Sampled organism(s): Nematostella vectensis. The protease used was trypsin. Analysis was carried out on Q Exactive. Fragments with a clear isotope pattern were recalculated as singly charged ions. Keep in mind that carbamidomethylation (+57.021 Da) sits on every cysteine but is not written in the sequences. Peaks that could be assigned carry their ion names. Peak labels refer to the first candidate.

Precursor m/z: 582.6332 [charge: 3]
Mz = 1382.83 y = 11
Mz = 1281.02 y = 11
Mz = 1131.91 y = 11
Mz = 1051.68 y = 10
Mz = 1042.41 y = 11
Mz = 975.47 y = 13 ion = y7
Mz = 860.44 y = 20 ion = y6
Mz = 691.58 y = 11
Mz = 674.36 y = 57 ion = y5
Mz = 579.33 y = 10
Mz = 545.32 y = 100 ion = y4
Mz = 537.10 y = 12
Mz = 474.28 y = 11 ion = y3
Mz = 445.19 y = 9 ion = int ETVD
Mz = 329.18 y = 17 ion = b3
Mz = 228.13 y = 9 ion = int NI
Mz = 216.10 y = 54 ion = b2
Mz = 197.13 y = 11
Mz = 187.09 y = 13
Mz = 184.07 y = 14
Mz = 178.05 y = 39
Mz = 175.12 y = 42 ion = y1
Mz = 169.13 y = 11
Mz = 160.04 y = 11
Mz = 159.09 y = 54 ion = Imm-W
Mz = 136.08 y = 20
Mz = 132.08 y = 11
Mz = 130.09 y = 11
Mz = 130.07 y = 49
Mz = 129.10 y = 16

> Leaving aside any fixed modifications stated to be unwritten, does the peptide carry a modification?
The answer is no.

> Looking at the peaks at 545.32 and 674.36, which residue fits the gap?
Peak-to-peak difference 129.04; matches glutamate (E), residue mass 129.04.

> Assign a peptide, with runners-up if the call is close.
- TNILETVDWEAWLR - firm, 99%

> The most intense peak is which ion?
The ion observed at m/z 545.32 is y4. It represents the last 4 residues (AWLR), charge 1+.

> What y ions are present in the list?
y1, y3, y4, y5, y6 and y7.

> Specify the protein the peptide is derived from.
Leukotriene A(4) hydrolase (NEMVEDRAFT_v1g247046, A7SS27), residues 435 to 448 (not unique: other genes encoding it, 1).

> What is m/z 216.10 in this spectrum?
What appears at m/z 216.10 is b2, namely the first 2 residues (TN), charge 1+.